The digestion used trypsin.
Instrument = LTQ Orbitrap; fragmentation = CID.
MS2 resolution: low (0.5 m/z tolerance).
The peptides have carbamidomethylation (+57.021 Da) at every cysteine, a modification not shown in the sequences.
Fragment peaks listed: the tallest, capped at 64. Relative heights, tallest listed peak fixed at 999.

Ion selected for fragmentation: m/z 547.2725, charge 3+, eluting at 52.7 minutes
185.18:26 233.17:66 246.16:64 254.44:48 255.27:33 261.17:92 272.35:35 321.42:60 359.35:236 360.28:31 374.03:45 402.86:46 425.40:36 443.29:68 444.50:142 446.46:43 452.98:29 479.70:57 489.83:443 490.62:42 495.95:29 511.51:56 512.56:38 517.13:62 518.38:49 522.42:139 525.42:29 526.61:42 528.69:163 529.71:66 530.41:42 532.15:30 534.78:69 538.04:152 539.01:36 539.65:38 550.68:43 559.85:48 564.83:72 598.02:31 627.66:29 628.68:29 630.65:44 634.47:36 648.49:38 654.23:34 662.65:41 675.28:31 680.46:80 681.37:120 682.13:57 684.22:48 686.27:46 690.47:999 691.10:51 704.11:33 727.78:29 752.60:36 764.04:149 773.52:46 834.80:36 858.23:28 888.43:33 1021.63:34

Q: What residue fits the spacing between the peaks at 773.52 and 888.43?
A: Observed 114.91, residue mass 115.03, matched to aspartate (D).

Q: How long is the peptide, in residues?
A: Residue count: 14.

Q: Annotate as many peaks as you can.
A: y(2) +AR at 246.16, y(3) +I at 359.35, y(4) +Y at 522.42, y(12)++ at 690.47, y(13)++ +F at 764.04, b(2) +IF at 261.17, b(7) at 773.52, b(8) +D at 888.43, b(8)++ at 444.50, b(10)++ +DD at 559.85, y(12)-H2O++ at 681.37, a(2) at 233.17, y(3) isotope at 360.28

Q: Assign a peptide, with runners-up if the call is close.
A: IFGPKETDDDYIAR, probability 0.99

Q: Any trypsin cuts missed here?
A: Missed cleavage count: 1; located after K5.

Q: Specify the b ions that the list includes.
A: b2, b7, b8 and b10.